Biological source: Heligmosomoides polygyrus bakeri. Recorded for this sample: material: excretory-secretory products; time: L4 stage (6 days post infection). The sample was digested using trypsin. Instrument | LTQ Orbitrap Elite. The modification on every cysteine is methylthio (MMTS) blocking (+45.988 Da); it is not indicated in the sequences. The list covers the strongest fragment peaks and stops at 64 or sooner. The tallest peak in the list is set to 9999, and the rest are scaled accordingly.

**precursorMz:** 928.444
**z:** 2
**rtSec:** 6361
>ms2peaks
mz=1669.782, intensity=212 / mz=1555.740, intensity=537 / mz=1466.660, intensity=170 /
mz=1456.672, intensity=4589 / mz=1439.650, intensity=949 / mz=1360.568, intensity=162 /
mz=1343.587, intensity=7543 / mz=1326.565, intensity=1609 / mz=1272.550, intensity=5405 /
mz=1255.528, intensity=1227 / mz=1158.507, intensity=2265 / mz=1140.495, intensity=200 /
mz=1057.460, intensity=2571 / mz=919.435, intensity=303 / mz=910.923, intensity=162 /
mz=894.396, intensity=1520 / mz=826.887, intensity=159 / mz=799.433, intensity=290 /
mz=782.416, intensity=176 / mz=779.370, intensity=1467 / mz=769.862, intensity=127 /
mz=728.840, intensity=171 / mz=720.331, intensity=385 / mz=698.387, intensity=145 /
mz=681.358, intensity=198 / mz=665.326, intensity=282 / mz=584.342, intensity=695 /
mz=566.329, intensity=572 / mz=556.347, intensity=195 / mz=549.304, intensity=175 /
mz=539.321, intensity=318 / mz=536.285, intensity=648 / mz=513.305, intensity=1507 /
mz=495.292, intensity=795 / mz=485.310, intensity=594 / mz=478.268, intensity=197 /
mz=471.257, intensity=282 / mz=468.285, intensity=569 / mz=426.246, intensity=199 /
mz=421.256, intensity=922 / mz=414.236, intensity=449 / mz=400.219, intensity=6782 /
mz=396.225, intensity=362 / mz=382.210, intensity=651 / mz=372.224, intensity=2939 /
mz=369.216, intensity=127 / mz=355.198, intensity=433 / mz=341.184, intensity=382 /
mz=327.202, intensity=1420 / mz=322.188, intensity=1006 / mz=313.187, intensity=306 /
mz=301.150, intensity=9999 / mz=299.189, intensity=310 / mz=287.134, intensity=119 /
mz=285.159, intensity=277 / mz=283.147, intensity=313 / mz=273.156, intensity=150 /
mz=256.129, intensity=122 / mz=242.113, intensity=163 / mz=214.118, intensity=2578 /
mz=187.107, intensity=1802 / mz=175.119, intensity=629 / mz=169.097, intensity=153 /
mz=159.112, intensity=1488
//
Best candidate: SVNVLANTYDNEDVFR (0.99)
Calculated monoisotopic mass: 1854.8748 Da; Backbone bonds with an ion: 14 of 15; Protein match: Myoglobin-1 (myb-1, G3C8V8); Residues: 92-107; Measured neutral mass: 1854.873 Da; Specificity: one end was not made by the enzyme; Residues the ladder does not order: S1-V2
Assignments: a2 = 159.112, b2-H2O = 169.097, y1 = 175.119, b2 = 187.107, internal VN = 214.118, a3 = 273.156, internal ANT = 287.134, b3 = 301.150, internal VNV = 313.187, y2 = 322.188, internal NVL = 327.202, a4 = 372.224, b4-H2O = 382.210, b4 = 400.219, y3 = 421.256, a5 = 485.310, b5-H2O = 495.292, b5 = 513.305, y4 = 536.285, a6 = 556.347, b6-H2O = 566.329, b6 = 584.342, y5 = 665.326, b7-NH3 = 681.358, b7 = 698.387, y12-NH3++ = 720.331, y12++ = 728.840, y13-NH3++ = 769.862, y6 = 779.370, b8 = 799.433, y14-NH3++ = 826.887, y7 = 894.396, p-H2O++ = 919.435, y8 = 1057.460, y9-H2O = 1140.495, y9 = 1158.507, y10-NH3 = 1255.528, y10 = 1272.550, y11-NH3 = 1326.565, y11 = 1343.587, y12-NH3 = 1439.650, y12 = 1456.672, y13 = 1555.740, y14 = 1669.782